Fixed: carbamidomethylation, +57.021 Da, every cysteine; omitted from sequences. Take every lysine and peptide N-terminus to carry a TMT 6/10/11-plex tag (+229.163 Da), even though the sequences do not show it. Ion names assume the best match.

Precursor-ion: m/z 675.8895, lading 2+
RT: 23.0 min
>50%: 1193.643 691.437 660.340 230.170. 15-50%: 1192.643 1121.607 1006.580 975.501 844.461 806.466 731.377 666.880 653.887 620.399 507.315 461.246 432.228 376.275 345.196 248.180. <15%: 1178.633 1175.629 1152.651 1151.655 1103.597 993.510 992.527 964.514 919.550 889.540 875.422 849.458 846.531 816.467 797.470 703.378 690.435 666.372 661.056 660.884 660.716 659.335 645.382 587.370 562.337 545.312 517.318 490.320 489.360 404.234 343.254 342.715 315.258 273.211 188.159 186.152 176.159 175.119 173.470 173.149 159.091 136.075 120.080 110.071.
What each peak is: 230.170 [tag ion], 345.196 [b1], 376.275 [y1], 404.234 [a2], 432.228 [b2], 507.315 [y2], 517.318 [a3], 545.312 [b3], 620.399 [y3], 660.340 [b4], 666.880 [parent-H2O^2+], 691.437 [y4], 703.378 [a5], 731.377 [b5], 806.466 [y5], 816.467 [a6], 844.461 [b6], 919.550 [y6], 975.501 [b7], 1006.580 [y7]
Match: DSIDAIMK
Probability correct: 99%
Molecular formula: C53[13C]8H105N11[15N]2O18S; Error: +1.0 ppm; Share of listed intensity explained: 63%; Organism: Chaetomium thermophilum; Order not fixed by the main ion series: none

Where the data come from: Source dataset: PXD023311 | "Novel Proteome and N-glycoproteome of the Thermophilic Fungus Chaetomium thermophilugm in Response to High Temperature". Sample origin: Thermochaetoides thermophila. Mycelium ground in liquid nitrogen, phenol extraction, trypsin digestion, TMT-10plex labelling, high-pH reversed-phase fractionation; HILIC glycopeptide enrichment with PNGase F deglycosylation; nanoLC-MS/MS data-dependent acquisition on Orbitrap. The digest was prepared with trypsin. For these measurements the instrument was Q Exactive Plus and fragmentation was done by HCD.